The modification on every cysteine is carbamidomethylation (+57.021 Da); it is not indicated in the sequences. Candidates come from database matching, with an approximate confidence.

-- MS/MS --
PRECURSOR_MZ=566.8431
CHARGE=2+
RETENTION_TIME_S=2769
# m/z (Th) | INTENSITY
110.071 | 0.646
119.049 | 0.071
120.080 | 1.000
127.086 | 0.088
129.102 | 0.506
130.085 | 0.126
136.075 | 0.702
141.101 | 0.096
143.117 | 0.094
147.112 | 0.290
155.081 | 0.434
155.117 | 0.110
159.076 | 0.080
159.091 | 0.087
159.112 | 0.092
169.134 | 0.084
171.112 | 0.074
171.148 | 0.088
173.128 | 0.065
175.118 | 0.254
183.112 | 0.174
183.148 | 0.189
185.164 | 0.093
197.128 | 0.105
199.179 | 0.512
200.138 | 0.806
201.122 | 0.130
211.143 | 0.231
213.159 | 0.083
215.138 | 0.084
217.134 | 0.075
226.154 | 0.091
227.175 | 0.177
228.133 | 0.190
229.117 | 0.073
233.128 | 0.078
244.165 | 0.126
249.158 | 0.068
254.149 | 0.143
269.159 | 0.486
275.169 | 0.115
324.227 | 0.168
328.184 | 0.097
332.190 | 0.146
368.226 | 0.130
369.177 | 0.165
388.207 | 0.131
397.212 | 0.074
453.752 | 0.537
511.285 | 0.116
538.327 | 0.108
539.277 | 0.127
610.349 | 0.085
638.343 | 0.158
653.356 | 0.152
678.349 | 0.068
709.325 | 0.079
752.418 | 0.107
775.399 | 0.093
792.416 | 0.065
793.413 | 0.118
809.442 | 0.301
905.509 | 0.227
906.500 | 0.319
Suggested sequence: ILPGVDGLVHI (almost certain)
Chemical formula: C53H89N13O14; Theoretical neutral mass: 1131.6652 Da; Precursor error: +5.7 ppm; Matched intensity: 32%; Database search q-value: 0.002; Peptide ends: one end was not made by the enzyme
Peak identities: 110.071 H immonium | 199.179 a2 | 227.175 b2 | 254.149 int(PGV) | 269.159 y2 | 324.227 b3 | 368.226 y3 | 369.177 int(PGVD) | 453.752 y9++ | 538.327 y5 | 539.277 int(PGVDGL) | 653.356 y6 | 752.418 y7 | 809.442 y8 | 906.500 y9

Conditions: Sample conditions: organism: human gut metagenome; material: feces (ex vivo cultured gut microbiota). Digestion enzyme: trypsin. Fragment spectra were generated by HCD and measured on Orbitrap Exploris 480.